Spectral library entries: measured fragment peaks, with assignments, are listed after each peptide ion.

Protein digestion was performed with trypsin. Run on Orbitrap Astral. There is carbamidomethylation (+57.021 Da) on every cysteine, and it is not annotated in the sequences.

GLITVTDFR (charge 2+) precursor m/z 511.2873
  120.080 ... 59 = immonium F
  143.118 ... 356 = a2
  171.112 ... 222 = b2
  173.129 ... 58
  175.119 ... 103 = y1
  187.144 ... 149 = int. IT-CO
  197.128 ... 85 = int. IT-H2O
  215.139 ... 194 = int. IT
  284.196 ... 81 = b3
  322.187 ... 718 = y2
  367.233 ... 73 = b4-H2O
  385.244 ... 54 = b4
  404.704 ... 62
  417.229 ... 75 = y7-H2O^2
  437.214 ... 53 = y3
  493.136 ... 95
  494.112 ... 65
  538.262 ... 274 = y4
  637.329 ... 441 = y5
  738.377 ... 999 = y6
  851.460 ... 232 = y7
Chance of being right: 99%

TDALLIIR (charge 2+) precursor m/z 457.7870
  133.086 ... 379
  147.065 ... 363
  175.119 ... 400 = y1
  189.087 ... 392 = a2
  217.081 ... 999 = b2
  281.051 ... 376
  288.119 ... 485 = b3
  401.286 ... 440 = y3
  514.371 ... 770 = y4
  627.455 ... 535 = y5
  698.492 ... 517 = y6
Chance of being right: 99%